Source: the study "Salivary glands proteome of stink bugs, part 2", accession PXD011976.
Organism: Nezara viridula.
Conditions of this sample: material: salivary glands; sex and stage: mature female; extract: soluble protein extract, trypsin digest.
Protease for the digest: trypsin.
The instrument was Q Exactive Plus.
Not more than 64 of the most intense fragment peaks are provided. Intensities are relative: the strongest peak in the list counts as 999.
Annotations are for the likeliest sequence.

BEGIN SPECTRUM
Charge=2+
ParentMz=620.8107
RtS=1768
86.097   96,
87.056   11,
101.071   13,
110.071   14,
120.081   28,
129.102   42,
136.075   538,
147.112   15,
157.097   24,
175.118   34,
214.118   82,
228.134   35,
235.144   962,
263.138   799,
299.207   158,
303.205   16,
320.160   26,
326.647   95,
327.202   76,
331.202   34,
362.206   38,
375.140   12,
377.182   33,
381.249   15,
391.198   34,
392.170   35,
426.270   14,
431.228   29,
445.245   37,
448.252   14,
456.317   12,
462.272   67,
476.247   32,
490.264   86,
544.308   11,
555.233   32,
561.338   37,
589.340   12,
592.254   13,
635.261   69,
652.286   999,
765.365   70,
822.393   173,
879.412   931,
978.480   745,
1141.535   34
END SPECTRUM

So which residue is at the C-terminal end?
Arginine, written R.

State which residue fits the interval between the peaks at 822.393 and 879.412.
The distance between the peaks is 57.019, which fits the residue mass of glycine (G), 57.021.

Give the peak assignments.
86.10: imm(L/I), 129.10: internal-VG-CO, 136.08: imm(Y), 157.10: internal-VG, 175.12: y1, 214.12: internal-VGG, 228.13: internal-GGL, 235.14: a2, 263.14: b2, 320.16: internal-YVG, 326.65: y5^2, 327.20: internal-VGGL, 362.21: b3, 375.14: y3-NH3, 377.18: internal-YVGG, 392.17: y3, 431.23: internal-GLPY, 448.25: a5, 476.25: b5, 555.23: y4, 635.26: y5-NH3, 652.29: y5, 765.37: y6, 822.39: y7, 879.41: y8, 978.48: y9, 1141.54: y10

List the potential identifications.
VYVGGLPYGC[Carbamidomethyl]R (confidence 99%)